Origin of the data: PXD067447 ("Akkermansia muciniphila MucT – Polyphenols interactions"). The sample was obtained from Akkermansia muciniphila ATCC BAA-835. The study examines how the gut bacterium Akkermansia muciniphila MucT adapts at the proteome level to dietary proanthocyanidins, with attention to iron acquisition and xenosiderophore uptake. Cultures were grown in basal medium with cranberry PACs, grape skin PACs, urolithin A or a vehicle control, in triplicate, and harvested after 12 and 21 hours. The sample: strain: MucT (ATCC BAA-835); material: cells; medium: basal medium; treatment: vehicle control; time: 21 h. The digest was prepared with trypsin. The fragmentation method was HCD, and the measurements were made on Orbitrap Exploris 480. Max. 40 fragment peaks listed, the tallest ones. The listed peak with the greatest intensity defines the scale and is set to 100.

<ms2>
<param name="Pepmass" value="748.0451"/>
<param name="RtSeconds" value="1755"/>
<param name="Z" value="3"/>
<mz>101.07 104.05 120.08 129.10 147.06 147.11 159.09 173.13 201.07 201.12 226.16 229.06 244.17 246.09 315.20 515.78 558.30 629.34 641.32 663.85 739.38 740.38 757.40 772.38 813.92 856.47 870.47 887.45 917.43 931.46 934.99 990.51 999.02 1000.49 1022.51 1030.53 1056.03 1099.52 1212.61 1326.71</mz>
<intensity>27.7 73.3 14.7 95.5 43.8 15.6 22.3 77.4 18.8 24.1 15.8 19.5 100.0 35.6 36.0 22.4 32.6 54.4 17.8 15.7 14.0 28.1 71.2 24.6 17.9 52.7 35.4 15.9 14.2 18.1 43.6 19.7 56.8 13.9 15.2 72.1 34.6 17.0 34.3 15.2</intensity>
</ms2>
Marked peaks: 101.07 (imm(Q)) | 104.05 (imm(M)) | 129.10 (y1-H2O) | 147.11 (y1) | 159.09 (imm(W)) | 226.16 (y2-H2O) | 229.06 (b2-NH3) | 244.17 (y2) | 246.09 (b2) | 315.20 (y3) | 558.30 (y5) | 629.34 (y6) | 740.38 (y7-NH3) | 757.40 (y7) | 772.38 (b6) | 813.92 (y14^2+) | 856.47 (y8) | 870.47 (y15^2+) | 934.99 (y16^2+) | 990.51 (y17-NH3^2+) | 999.02 (y17^2+) | 1056.03 (y18^2+) | 1099.52 (b9) | 1212.61 (b10)
Likeliest peptide: MNQELRPETLC(pam)VQAGWAPK - fairly high
Elemental formula: C97H156N28O29S2 | Theoretical neutral mass: 2241.1034 Da | Bond coverage: 15 of 18 | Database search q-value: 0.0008 | Measured neutral mass: 2241.113 Da | Residues the ladder does not order: P7-T9, G15-W16